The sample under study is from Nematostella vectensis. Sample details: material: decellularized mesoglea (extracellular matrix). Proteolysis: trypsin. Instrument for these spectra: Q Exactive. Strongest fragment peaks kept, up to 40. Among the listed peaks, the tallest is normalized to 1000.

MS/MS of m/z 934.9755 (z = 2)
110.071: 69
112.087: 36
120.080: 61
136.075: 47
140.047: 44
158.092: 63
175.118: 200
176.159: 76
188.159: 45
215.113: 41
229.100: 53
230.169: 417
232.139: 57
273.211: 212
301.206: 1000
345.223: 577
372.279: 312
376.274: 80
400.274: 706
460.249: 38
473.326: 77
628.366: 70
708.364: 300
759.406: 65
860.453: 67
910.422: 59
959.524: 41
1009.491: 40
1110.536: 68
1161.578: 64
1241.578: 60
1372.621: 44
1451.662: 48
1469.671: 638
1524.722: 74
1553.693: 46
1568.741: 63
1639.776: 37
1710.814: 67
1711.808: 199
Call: (tmt)-AVPMMTVSDTFDIGR
Estimated probability: 0.99
PTMs: a TMT 6/10/11-plex tag on the N-terminus
Theoretical neutral mass: 1867.9375 Da
Explained intensity: 87%
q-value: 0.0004
Protein: procollagen-proline 4-dioxygenase (NEMVEDRAFT_v1g120225, A7SJ24)
Protein positions: 130-144
Organism: Nematostella vectensis
Peak annotations:
110.071: 69 "?"
112.087: 36 "R-NH3 immonium"
120.080: 61 "F immonium"
136.075: 47 "?"
140.047: 44 "?"
158.092: 63 "y1-NH3"
175.118: 200 "y1"
176.159: 76 "?"
188.159: 45 "?"
215.113: 41 "y2-NH3"
229.100: 53 "int. PM"
230.169: 417 "whole tag"
232.139: 57 "y2"
273.211: 212 "a1"
301.206: 1000 "b1"
345.223: 577 "y3"
372.279: 312 "a2"
376.274: 80 "?"
400.274: 706 "b2"
460.249: 38 "y4"
473.326: 77 "?"
628.366: 70 "b4"
708.364: 300 "y6"
759.406: 65 "b5"
860.453: 67 "b6"
910.422: 59 "y8"
959.524: 41 "b7"
1009.491: 40 "y9"
1110.536: 68 "y10"
1161.578: 64 "b9"
1241.578: 60 "y11"
1372.621: 44 "y12"
1451.662: 48 "y13-H2O"
1469.671: 638 "y13"
1524.722: 74 "b12"
1553.693: 46 "?"
1568.741: 63 "y14"
1639.776: 37 "?"
1710.814: 67 "?"
1711.808: 199 "?"